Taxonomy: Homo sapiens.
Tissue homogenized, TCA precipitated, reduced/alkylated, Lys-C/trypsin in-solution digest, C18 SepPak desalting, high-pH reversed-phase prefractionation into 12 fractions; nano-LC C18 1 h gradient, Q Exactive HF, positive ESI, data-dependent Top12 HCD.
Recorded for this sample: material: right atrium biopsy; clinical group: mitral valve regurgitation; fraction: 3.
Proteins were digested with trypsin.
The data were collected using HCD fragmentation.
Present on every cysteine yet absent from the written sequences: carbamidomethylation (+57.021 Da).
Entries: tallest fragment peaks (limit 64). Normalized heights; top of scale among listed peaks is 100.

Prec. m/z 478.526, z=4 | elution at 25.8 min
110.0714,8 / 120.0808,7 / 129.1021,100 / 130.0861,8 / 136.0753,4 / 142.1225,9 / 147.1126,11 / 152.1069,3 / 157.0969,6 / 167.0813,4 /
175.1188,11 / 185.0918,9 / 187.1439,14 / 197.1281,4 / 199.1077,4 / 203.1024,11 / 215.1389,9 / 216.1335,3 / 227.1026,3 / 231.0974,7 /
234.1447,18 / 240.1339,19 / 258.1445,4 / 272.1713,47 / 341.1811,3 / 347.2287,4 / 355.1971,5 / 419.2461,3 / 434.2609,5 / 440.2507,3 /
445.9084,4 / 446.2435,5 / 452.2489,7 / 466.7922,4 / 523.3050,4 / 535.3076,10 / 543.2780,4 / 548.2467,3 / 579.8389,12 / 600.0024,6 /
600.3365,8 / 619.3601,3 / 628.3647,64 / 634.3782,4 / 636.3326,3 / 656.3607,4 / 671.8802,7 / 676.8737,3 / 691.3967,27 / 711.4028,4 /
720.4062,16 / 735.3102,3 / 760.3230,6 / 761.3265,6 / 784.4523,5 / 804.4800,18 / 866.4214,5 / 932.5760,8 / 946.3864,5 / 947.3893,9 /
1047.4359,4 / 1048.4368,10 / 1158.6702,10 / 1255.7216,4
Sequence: ITEKPSPPEKLGVTSISK - 99%
Formula: C85H147N21O28 | Calculated monoisotopic mass: 1910.0724 Da | Matched intensity: 75% | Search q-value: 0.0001 | Source protein: Titin (TTN, Q8WZ42) | Position in protein: 27298-27315 | Neutral mass: 1910.075 Da | Residues whose order the peaks leave open: P8-E9
Explained peaks: 129.1021 y1-H2O, 130.0861 y1-NH3, 147.1126 y1, 157.0969 internal-GV, 167.0813 internal-PS-H2O, 185.0918 internal-PS, 187.1439 a2, 197.1281 b2-H2O, 199.1077 internal-PE-CO, 203.1024 internal-TE-CO, 215.1389 b2, 216.1335 y2-H2O, 227.1026 internal-PE, 231.0974 internal-TE, 234.1447 y2, 240.1339 internal-EK-H2O, 258.1445 internal-EK, 347.2287 y3, 355.1971 internal-EKP, 419.2461 y12^3+, 434.2609 y4, 452.2489 internal-PPEK, 466.7922 y9^2+, 523.3050 y15^3+, 535.3076 y5, 579.8389 y11^2+, 600.0024 y17^3+, 600.3365 y17^3+ iso1, 619.3601 y12-H2O^2+, 628.3647 y12^2+, 634.3782 y6, 636.3326 internal-PSPPEK, 656.3607 b6, 671.8802 y13^2+, 691.3967 y7, 711.4028 y14-H2O^2+, 720.4062 y14^2+, 784.4523 y15^2+, 804.4800 y8, 932.5760 y9, 1158.6702 y11, 1255.7216 y12